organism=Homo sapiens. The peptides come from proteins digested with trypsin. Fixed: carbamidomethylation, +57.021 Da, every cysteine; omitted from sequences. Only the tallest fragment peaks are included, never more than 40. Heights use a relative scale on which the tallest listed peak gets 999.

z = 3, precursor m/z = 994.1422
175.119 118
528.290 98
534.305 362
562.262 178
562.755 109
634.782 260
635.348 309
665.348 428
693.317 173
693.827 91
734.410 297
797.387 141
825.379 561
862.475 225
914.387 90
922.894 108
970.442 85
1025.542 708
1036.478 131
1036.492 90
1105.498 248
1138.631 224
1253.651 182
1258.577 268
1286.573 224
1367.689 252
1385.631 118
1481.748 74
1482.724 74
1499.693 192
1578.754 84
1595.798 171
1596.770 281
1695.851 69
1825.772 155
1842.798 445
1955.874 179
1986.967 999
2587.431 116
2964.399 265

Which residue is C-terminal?
R = arginine.

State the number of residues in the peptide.
The peptide is 25 residues long.

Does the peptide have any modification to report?
No.

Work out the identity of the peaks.
y1 175.119 | b5 528.290 | y4 534.305 | b10^2+ 562.262 | b11-18^2+ 634.782 | y5 635.348 | b6 665.348 | b12^2+ 693.317 | y6 734.410 | a7 797.387 | b7 825.379 | y7 862.475 | y8 1025.542 | b9 1036.478 | b10-18 1105.498 | y9 1138.631 | y10 1253.651 | a11 1258.577 | b11 1286.573 | y11 1367.689 | b12 1385.631 | y12 1481.748 | b13 1499.693 | y13-17 1578.754 | y13 1595.798 | b16-17 1825.772 | b16 1842.798 | b17 1955.874

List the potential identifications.
RQATAHCPNSYVNNNDIYQVTPVYR (0.99)

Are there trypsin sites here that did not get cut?
The sequence shows 1: after R1.

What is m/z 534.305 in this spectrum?
The peak at m/z 534.305 is assigned to y4, which represents the last 4 residues (PVYR), charge 1+.

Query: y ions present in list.
y1, y4, y5, y6, y7, y8, y9, y10, y11, y12 and y13.

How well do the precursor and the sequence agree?
The calculated m/z is 994.1421, so the error is +0.1 ppm.